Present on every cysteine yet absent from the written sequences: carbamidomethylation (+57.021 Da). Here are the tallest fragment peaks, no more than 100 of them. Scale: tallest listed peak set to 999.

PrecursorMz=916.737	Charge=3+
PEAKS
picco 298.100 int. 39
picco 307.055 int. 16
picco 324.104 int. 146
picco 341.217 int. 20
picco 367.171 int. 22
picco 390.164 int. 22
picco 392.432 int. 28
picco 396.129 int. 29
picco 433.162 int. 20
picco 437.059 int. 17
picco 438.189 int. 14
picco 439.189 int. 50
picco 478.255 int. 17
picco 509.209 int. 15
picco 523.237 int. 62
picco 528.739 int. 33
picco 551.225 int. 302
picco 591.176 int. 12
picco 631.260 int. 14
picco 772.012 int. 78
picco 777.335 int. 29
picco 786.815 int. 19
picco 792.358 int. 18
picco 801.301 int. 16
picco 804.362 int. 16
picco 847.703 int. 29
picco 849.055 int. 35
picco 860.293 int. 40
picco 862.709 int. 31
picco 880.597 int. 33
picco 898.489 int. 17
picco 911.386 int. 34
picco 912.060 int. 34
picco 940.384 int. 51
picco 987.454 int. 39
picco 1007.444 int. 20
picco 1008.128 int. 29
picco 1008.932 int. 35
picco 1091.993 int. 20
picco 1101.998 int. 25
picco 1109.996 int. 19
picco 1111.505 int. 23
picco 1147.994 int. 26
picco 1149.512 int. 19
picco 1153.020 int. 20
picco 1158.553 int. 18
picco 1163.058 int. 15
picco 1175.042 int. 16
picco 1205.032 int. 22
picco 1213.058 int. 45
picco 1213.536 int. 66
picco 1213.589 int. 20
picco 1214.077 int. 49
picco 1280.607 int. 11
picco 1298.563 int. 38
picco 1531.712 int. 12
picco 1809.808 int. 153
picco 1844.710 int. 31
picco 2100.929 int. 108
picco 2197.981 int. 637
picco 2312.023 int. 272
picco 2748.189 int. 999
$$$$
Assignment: YCLNPEYPELSEPTHNHHPHNY (prob. 90%)
Share of listed intensity explained: 66%
Bonds covered: 8 of 21
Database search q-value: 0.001
Residues whose order the peaks leave open: Y1-C2, P8-N16, P19-Y22
Identified fragments:
  324.10 b2
  523.24 a4
  551.23 b4
  631.26 b5-NH3
  777.34 b6
  804.36 y6
  940.38 b7
  1110.00 b18++
  1147.99 y19-NH3++
  1149.51 b19-H2O++
  1213.06 y20++
  2100.93 y17
  2197.98 y18
  2312.02 y19
  2748.19 prec

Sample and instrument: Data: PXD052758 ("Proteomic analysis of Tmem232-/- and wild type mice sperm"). The sample originates from Mus musculus. Sample details: material: sperm from caudal epididymis; time: 8 weeks old; multiplexed genotypes: Tmem232 knockout and wild type. The digestion used trypsin. The measurements were made on timsTOF Pro. The peak lists were processed by MaxQuant, which moves fragments of known charge to their 1+ m/z.